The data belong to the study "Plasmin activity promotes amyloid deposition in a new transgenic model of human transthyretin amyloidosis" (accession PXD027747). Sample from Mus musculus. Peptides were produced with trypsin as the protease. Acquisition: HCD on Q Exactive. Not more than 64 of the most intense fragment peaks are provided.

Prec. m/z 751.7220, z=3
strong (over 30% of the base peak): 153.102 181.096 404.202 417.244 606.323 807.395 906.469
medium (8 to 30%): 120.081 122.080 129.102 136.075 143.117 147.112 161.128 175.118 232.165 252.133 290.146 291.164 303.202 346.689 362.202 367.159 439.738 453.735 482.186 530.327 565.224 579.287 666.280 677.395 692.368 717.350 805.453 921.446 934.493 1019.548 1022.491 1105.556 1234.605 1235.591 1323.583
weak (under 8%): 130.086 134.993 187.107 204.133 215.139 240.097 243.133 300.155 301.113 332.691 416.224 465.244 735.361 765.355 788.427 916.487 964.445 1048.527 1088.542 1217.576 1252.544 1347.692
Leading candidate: DRNEPCHIIQILEIM[Oxidation]SAVR (uncertain, 50%); or DRNEPCHIIQIELIM[Oxidation]SAVR (outside chance, 5%); or something unlisted (uncertain, 45%)
Peak labels for the leading candidate: 175.118 (y1), 290.146 (y5^2), 346.689 (y6^2), 579.287 (y5), 692.368 (y6), 916.487 (y8-18), 934.493 (y8)